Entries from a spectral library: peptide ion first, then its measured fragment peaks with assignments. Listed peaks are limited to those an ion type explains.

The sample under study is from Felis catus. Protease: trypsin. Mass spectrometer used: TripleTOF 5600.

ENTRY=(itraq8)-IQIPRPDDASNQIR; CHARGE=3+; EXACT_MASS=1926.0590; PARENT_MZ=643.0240
158.094 41.16 [y1-NH3]
175.120 100.00 [y1]
418.304 52.22 [b1]
546.364 39.51 [b2]
688.378 94.74 [y6]
803.403 50.36 [y7]
811.932 39.01 [b12-NH3^2]
1015.473 96.28 [y9]
1239.714 27.67 [b8]
1268.638 34.09 [y11]
Certainty: very high